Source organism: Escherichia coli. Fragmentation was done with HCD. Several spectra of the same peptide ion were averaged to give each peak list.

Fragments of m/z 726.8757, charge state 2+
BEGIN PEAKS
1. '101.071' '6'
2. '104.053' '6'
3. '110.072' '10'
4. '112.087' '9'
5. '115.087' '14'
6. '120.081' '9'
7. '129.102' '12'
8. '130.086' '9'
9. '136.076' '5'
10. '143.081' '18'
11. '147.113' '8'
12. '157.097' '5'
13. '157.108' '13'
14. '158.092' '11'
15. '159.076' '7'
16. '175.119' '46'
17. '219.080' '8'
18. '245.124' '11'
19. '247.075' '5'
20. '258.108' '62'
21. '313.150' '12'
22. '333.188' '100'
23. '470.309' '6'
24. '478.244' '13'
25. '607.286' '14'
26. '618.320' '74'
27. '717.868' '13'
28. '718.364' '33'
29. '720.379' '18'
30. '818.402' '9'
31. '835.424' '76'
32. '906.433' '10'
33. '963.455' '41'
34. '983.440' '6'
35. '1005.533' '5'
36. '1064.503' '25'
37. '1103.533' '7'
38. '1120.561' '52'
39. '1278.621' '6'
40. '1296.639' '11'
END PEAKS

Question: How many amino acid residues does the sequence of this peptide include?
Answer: Number of residues: 13.

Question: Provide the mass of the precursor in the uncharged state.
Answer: 1451.737 Da, from (m/z − 1.00728) × 2.

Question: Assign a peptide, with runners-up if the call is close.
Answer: RSLLSYDGLDASR, confident, 99%

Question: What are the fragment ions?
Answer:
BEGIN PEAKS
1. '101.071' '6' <?>
2. '104.053' '6' <?>
3. '110.072' '10' <?>
4. '112.087' '9' <R-NH3 immonium>
5. '115.087' '14' <?>
6. '120.081' '9' <?>
7. '129.102' '12' <?>
8. '130.086' '9' <?>
9. '136.076' '5' <Y immonium>
10. '143.081' '18' <?>
11. '147.113' '8' <?>
12. '157.097' '5' <?>
13. '157.108' '13' <y1-H2O>
14. '158.092' '11' <y1-NH3>
15. '159.076' '7' <int. AS>
16. '175.119' '46' <y1>
17. '219.080' '8' <?>
18. '245.124' '11' <y2-NH3>
19. '247.075' '5' <?>
20. '258.108' '62' <?>
21. '313.150' '12' <?>
22. '333.188' '100' <y3>
23. '470.309' '6' <b4>
24. '478.244' '13' <?>
25. '607.286' '14' <?>
26. '618.320' '74' <y6>
27. '717.868' '13' <p-H2O²⁺>
28. '718.364' '33' <p-NH3²⁺>
29. '720.379' '18' <?>
30. '818.402' '9' <b7-NH3>
31. '835.424' '76' <b7>
32. '906.433' '10' <?>
33. '963.455' '41' <?>
34. '983.440' '6' <y9>
35. '1005.533' '5' <b9>
36. '1064.503' '25' <?>
37. '1103.533' '7' <b10-NH3>
38. '1120.561' '52' <b10>
39. '1278.621' '6' <b12>
40. '1296.639' '11' <y12>
END PEAKS

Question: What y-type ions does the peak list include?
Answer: y1, y3, y6, y9 and y12.

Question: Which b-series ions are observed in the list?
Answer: b4, b7, b9, b10 and b12.